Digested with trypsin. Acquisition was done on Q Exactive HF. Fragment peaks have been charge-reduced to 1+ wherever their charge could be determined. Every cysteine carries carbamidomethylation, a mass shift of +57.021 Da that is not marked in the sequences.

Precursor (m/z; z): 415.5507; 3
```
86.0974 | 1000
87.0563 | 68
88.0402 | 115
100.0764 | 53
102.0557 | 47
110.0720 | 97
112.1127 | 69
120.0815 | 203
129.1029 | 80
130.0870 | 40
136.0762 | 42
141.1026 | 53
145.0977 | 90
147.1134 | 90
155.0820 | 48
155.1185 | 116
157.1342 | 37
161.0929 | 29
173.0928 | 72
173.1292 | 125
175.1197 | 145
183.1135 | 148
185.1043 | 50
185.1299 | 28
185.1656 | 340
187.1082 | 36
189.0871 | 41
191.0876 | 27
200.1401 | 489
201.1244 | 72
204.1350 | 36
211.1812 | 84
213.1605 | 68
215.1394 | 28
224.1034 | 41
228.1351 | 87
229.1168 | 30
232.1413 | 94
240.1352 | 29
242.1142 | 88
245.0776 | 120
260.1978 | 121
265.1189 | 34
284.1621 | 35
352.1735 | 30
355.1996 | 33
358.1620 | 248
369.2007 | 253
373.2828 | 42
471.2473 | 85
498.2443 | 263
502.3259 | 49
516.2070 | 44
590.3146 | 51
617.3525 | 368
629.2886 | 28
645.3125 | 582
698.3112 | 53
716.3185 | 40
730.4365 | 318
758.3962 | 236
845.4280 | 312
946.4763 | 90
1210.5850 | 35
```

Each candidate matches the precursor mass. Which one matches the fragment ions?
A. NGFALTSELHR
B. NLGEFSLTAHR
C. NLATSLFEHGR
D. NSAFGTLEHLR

C. How many b and y ions match? 1 for A, 2 for B, 10 for C and 1 for D.

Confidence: 99%
Fragment annotation: 86.0974 is imm(L/I), 87.0563 is a1, 102.0557 is imm(E), 110.0720 is imm(H), 120.0815 is imm(F), 145.0977 is int AT-CO, 155.0820 is int AT-H2O, 157.1342 is int LA-CO, 161.0929 is int TS-CO, 173.0928 is int AT, 173.1292 is int SL-CO, 175.1197 is y1, 183.1135 is int SL-H2O, 185.1043 is y3^2+, 185.1299 is int LA, 189.0871 is int TS, 200.1401 is a2, 201.1244 is int SL, 228.1351 is b2, 232.1413 is y2, 352.1735 is y3-NH3, 369.2007 is y3, 498.2443 is y4, 645.3125 is y5, 758.3962 is y6, 845.4280 is y7, 946.4763 is y8